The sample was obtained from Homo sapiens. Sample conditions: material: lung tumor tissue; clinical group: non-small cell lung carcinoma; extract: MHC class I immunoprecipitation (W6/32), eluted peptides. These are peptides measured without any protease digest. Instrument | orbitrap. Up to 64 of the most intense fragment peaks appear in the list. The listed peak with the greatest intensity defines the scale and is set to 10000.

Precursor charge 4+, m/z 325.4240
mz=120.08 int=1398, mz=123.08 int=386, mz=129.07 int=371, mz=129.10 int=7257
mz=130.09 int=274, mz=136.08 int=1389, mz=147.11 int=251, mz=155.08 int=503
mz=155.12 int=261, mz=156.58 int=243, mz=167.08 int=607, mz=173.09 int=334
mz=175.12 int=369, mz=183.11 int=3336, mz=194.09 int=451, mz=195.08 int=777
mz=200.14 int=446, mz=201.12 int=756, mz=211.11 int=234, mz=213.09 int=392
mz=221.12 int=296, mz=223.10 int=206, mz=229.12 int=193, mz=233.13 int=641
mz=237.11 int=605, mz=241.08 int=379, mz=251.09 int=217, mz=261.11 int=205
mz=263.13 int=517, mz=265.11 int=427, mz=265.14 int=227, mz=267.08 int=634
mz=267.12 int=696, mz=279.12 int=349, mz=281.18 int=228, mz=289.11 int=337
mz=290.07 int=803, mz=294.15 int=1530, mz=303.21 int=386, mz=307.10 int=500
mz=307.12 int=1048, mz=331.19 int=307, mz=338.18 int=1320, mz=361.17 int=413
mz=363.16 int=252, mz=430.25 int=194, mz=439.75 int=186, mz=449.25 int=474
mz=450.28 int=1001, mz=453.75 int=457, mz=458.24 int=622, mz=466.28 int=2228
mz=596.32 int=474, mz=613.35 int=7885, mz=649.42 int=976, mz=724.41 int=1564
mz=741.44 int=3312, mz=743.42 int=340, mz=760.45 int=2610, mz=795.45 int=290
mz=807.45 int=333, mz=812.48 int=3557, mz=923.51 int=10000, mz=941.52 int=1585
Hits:
1) EEVEAKFKRY (99%)
Modifications: none; Molecular formula: C59H91N15O18; Monoisotopic mass: 1297.6667 Da; Precursor error: +0.2 ppm; Bond coverage: 6 of 9; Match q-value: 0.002; Protein match: MICOS complex subunit MIC19 (CHCHD3, Q9NX63); Organism: Homo sapiens; Observed mass: 1297.667 Da; Order taken from the database: E1-V3, R9-Y10
Assigned peaks:
mz=120.08 int=1398 [immonium F], mz=123.08 int=386 [?], mz=129.07 int=371 [?], mz=129.10 int=7257 [?]
mz=130.09 int=274 [?], mz=136.08 int=1389 [immonium Y], mz=147.11 int=251 [?], mz=155.08 int=503 [?]
mz=155.12 int=261 [?], mz=156.58 int=243 [?], mz=167.08 int=607 [?], mz=173.09 int=334 [?]
mz=175.12 int=369 [?], mz=183.11 int=3336 [?], mz=194.09 int=451 [?], mz=195.08 int=777 [?]
mz=200.14 int=446 [int(AK)], mz=201.12 int=756 [int(EV-CO)], mz=211.11 int=234 [int(EV-H2O)], mz=213.09 int=392 [?]
mz=221.12 int=296 [?], mz=223.10 int=206 [?], mz=229.12 int=193 [int(EV)], mz=233.13 int=641 [?]
mz=237.11 int=605 [?], mz=241.08 int=379 [b2-H2O], mz=251.09 int=217 [?], mz=261.11 int=205 [?]
mz=263.13 int=517 [?], mz=265.11 int=427 [?], mz=265.14 int=227 [?], mz=267.08 int=634 [?]
mz=267.12 int=696 [?], mz=279.12 int=349 [?], mz=281.18 int=228 [?], mz=289.11 int=337 [?]
mz=290.07 int=803 [?], mz=294.15 int=1530 [?], mz=303.21 int=386 [?], mz=307.10 int=500 [?]
mz=307.12 int=1048 [?], mz=331.19 int=307 [?], mz=338.18 int=1320 [y2], mz=361.17 int=413 [?]
mz=363.16 int=252 [?], mz=430.25 int=194 [?], mz=439.75 int=186 [?], mz=449.25 int=474 [y3-NH3]
mz=450.28 int=1001 [?], mz=453.75 int=457 [?], mz=458.24 int=622 [?], mz=466.28 int=2228 [y3]
mz=596.32 int=474 [y4-NH3], mz=613.35 int=7885 [y4], mz=649.42 int=976 [?], mz=724.41 int=1564 [y5-NH3]
mz=741.44 int=3312 [y5], mz=743.42 int=340 [?], mz=760.45 int=2610 [?], mz=795.45 int=290 [y6-NH3]
mz=807.45 int=333 [?], mz=812.48 int=3557 [y6], mz=923.51 int=10000 [y7-H2O], mz=941.52 int=1585 [y7]